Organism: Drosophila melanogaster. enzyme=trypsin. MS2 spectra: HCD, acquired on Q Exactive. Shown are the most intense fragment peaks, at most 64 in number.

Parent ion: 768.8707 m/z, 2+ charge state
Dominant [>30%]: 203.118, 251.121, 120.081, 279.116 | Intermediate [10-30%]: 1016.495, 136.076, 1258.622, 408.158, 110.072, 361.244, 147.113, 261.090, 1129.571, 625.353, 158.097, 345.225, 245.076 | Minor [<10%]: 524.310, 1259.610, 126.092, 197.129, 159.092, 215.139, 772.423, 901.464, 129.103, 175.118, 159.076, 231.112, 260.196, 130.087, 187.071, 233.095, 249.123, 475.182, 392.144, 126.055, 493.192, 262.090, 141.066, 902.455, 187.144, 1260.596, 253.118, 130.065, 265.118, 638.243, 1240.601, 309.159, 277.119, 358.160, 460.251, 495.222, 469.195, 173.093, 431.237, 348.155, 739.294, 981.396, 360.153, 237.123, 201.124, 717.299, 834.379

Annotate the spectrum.
120.081: imm(F); 129.103: y1-H2O; 130.087: y1-NH3; 136.076: imm(Y); 147.113: y1; 187.144: internal TL-CO; 197.129: internal TL-H2O; 215.139: internal TL; 231.112: internal FT-H2O; 233.095: internal ME-CO; 237.123: internal TY-CO; 245.076: internal DE; 249.123: internal FT; 251.121: a2; 260.196: y2; 261.090: internal ME; 265.118: internal TY; 277.119: internal EF; 279.116: b2; 358.160: internal EID; 361.244: y3; 392.144: internal DEF; 408.158: b3; 493.192: internal DEFT; 524.310: y4; 625.353: y5; 772.423: y6; 901.464: y7; 1016.495: y8; 1129.571: y9; 1240.601: y10-H2O; 1258.622: y10

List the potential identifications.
{"FMEIDEFTYTLK": "99%"}

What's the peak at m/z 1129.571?
Peak at m/z 1129.571, assigned y9: the last 9 residues (IDEFTYTLK), charge 1+.

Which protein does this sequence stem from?
Larval serum protein 1 alpha chain (Lsp1alpha, P11995), residues 637 to 648.